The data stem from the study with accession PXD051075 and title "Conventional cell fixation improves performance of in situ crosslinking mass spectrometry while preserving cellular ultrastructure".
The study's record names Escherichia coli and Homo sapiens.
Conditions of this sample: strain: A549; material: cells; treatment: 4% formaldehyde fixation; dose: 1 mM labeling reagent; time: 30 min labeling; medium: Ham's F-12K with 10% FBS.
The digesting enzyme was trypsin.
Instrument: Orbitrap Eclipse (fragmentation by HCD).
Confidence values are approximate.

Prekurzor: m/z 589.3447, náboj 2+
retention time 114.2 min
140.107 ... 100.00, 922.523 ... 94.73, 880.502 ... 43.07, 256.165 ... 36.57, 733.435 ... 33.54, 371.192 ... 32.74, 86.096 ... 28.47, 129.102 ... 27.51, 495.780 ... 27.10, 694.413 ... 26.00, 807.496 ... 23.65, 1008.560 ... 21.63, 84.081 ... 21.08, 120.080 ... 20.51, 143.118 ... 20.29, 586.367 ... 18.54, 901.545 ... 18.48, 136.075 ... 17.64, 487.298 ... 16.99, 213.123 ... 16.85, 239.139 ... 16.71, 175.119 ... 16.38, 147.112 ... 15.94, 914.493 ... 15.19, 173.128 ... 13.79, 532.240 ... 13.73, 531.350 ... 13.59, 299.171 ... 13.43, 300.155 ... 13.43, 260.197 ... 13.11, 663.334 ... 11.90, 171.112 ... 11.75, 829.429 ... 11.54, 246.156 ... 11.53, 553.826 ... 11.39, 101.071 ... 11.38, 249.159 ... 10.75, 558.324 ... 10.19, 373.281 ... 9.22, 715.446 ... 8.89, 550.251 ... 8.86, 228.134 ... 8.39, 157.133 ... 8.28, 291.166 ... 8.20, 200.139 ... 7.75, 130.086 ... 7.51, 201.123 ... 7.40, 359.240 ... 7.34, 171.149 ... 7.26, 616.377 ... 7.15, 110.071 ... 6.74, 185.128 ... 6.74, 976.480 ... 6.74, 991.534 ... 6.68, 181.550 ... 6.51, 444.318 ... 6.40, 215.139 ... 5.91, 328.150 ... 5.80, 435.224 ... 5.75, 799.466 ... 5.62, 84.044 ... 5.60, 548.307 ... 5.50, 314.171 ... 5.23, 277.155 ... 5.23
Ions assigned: K-NH3 immonium 84.081; L/I immonium 86.096; y1-H2O 129.102; y1-NH3 130.086; Y immonium 136.075; y1 147.112; b2-NH3 239.139; b2 256.165; y2 260.197; b3 371.192; y3 373.281; int. LYSA 435.224; y4 444.318; y5 531.350; y9++ 553.826; y6 694.413; y7 807.496; y8 922.523
Candidates, best first: {"AK[+56.0262]DLYSALIK": 0.90}
Modified residues: propionylation on K2; Formula: C55H92N12O16; Precursor error: -0.5 ppm; Explained intensity: 38%; Source protein: CAAX prenyl protease 1 homolog (ZMPSTE24, O75844); Organism: Homo sapiens; Observed mass: 1176.675 Da